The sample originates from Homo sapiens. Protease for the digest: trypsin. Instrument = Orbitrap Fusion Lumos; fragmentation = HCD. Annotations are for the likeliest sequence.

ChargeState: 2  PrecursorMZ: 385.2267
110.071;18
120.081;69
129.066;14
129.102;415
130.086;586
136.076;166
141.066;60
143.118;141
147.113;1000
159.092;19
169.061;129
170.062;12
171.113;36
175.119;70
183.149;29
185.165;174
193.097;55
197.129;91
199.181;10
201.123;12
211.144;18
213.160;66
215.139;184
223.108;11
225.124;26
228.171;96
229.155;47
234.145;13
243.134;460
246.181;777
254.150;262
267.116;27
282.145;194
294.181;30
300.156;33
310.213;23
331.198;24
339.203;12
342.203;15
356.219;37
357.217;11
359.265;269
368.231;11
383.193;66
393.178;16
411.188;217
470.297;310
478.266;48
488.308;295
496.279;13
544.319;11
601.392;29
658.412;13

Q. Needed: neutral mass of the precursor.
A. 768.439 Da = 2 × (m/z − 1.00728).

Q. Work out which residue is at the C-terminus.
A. Lysine, written K.

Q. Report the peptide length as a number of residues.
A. The peptide is 7 residues long.

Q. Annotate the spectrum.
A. 147.113 (y1); 246.181 (y2); 130.086 (y1-NH3); 243.134 (internal LE); 129.102 (y1-H2O); 470.297 (y4-H2O); 488.308 (y4); 359.265 (y3); 254.150 (a3); 411.188 (b4); 282.145 (b3); 215.139 (internal LE-CO); 185.165 (internal IV-CO); 143.118 (internal GL-CO); 169.061 (b2); 228.171 (y2-H2O); 383.193 (a4); 213.160 (internal IV); 141.066 (a2); 229.155 (y2-NH3); 356.219 (internal LEI); 171.113 (internal GL); 300.156 (internal GLE); 601.392 (y5); 225.124 (internal LE-H2O); 393.178 (b4-H2O); 342.203 (internal EIV); 658.412 (y6)

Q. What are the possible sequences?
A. (-18.01)-EGLEIVK
Certainty: 90%